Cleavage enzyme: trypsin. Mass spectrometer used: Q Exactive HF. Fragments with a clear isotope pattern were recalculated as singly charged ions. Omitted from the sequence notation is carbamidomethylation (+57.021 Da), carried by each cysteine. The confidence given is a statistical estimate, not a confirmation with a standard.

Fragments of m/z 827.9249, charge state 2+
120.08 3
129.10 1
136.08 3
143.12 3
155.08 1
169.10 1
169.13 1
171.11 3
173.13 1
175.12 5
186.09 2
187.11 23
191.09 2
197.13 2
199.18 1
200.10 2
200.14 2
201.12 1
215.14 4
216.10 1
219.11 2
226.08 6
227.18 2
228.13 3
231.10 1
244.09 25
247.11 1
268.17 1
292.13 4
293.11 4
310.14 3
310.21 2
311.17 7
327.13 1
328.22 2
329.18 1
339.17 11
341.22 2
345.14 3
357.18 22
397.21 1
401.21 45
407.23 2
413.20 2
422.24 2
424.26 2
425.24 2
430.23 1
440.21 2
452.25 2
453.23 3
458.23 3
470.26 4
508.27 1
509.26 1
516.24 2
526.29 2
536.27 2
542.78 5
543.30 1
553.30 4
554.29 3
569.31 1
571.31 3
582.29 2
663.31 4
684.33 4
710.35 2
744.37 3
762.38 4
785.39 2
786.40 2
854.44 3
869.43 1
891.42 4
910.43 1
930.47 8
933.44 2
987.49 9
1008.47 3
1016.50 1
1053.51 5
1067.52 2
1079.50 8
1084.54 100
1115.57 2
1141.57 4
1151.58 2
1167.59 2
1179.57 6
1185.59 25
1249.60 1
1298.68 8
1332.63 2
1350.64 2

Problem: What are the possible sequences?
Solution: ENLLTPGPAVFDPER
Certainty: 99%

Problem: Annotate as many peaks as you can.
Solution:
- y1, 175.12
- y3, 401.21
- y4, 516.24
- y5, 663.31
- y6, 762.38
- y8, 930.47
- y9, 987.49
- y10, 1084.54
- y10++, 542.78
- y11, 1185.59
- y12, 1298.68
- b2, 244.09
- b3, 357.18
- b4, 470.26
- b5, 571.31
- y6-H2O, 744.37
- y10-NH3, 1067.52
- y11-H2O, 1167.59
- b2-H2O, 226.08
- b3-H2O, 339.17
- b4-H2O, 452.25
- b4-NH3, 453.23
- b5-H2O, 553.30
- a2, 216.10
- a3, 329.18
- int AV-CO, 143.12
- int PG, 155.08
- int PA, 169.10
- int AV, 171.11
- int LT-H2O, 197.13
- int LL-CO, 199.18
- int NL-CO, 200.14
- int LT, 215.14
- int LL, 227.18
- int NL, 228.13
- int PAV, 268.17
- int LLT-H2O, 310.21
- int LLT, 328.22
- int NLL, 341.22
- int PGPAV, 422.24
- int PGPAVF, 569.31
- immonium F, 120.08

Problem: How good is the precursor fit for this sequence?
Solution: The theoretical value, m/z 827.9254, yields a relative error of -0.6 ppm.